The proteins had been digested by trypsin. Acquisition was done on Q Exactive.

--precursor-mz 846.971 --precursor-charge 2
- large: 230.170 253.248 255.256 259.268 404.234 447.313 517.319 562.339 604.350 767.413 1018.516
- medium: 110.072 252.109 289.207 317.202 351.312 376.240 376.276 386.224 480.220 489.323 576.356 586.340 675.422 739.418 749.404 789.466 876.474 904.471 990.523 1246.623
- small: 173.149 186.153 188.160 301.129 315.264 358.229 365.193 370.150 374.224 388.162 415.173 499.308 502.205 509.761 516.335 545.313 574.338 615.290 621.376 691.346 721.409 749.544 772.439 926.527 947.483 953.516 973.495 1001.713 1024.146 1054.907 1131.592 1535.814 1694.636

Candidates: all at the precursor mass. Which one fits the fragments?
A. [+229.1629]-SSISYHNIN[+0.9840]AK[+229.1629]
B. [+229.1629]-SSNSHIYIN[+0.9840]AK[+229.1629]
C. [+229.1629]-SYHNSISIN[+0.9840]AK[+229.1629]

Option A. Matching the b and y ions to the spectrum gives 16 for A, 10 for B and 9 for C.

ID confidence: 99%
Matched peaks:
y1	376.28
y2	447.31
y3	562.34
y4	675.42
y5	789.47
y6	926.53
b1	317.20
b2	404.23
b3	517.32
b4	604.35
b5	767.41
b6	904.47
b7	1018.52
b7^2	509.76
b8	1131.59
b9	1246.62
y3-17	545.31
y5-17	772.44
b2-18	386.22
b3-18	499.31
b4-18	586.34
b5-18	749.40
a1	289.21
a2	376.24
a3	489.32
a4	576.36
a5	739.42
a6	876.47
a7	990.52
int(HN)	252.11
int(YH)	301.13
int(HNI)	365.19
int(SYH-18)	370.15
int(SYH)	388.16
int(YHN)	415.17
int(HNIN[+0.9840])	480.22
int(SYHN)	502.21
imm H	110.07
cleaved tag	230.17